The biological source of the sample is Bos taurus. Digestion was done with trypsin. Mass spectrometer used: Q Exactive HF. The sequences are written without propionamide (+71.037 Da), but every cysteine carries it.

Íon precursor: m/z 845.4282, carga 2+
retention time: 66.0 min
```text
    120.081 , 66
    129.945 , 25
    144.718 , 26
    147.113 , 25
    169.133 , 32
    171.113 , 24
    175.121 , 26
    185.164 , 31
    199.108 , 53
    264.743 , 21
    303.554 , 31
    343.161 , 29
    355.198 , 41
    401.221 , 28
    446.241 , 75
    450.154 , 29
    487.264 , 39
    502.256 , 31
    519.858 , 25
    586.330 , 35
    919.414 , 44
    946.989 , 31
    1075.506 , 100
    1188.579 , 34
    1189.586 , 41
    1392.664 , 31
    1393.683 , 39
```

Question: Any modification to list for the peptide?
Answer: Nope.

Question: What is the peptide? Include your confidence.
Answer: TPVGFIGVGNMGNPMAK - near certain, 99%

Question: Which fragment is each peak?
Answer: {"F immonium": 120.081, "y1+": 147.113, "a2+": 171.113, "b2+": 199.108, "b4+": 355.198, "y4+": 446.241, "b5+": 502.256, "y9+": 919.414, "y11+": 1075.506, "y12+": 1188.579, "y12+ M+1": 1189.586, "y14+": 1392.664}

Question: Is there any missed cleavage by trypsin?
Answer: Zero missed sites.

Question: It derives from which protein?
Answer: 3-hydroxyisobutyrate dehydrogenase, mitochondrial (HIBADH, Q2HJD7), residues 40 to 56.

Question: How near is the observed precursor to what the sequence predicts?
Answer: Calculation gives m/z 845.4262, hence an error of +2.4 ppm.